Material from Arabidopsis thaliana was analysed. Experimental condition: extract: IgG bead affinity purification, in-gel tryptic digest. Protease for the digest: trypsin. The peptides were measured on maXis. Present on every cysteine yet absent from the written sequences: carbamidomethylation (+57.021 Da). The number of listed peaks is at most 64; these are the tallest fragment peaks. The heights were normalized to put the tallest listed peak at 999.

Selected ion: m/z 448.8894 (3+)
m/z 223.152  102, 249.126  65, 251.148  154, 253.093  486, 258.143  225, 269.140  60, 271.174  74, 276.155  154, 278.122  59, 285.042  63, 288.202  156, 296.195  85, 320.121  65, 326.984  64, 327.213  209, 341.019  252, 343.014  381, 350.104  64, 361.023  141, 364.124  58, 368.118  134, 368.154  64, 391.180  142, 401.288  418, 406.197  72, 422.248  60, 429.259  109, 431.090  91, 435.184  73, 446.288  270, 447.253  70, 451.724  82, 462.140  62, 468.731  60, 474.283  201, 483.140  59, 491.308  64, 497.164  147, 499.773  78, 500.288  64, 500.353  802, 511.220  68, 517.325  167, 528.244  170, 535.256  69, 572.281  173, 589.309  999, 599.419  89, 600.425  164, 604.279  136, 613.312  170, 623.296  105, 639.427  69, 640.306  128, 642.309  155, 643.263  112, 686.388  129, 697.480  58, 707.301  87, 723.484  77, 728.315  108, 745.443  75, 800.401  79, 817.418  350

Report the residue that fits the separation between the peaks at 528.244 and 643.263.
That is a gap of 115.019, so it matches aspartate (D) (residue mass 115.027).

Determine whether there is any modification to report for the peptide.
Negative.

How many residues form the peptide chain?
11 residues.

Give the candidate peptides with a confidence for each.
- RIGFDLDHDEK, 99%

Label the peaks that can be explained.
589.309 b5, 817.418 b7, 446.288 a4, 258.143 y2-H2O, 327.213 b3, 474.283 b4, 572.281 b5-NH3, 528.244 y4, 276.155 y2, 497.164 internal DHDE, 391.180 y3, 368.118 internal DHD, 643.263 y5, 800.401 b7-NH3, 535.256 b9++, 511.220 y4-NH3, 320.121 internal GFD, 468.731 b8-H2O++

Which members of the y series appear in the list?
y2, y3, y4 and y5.

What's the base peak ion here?
That's b5 at m/z 589.309, in other words the first 5 residues (RIGFD), charge 1+.

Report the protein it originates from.
Chaperone protein ClpC2, chloroplastic (CLPC2, Q9SXJ7), residues 792 to 802 (not unique: other genes encoding it, 3).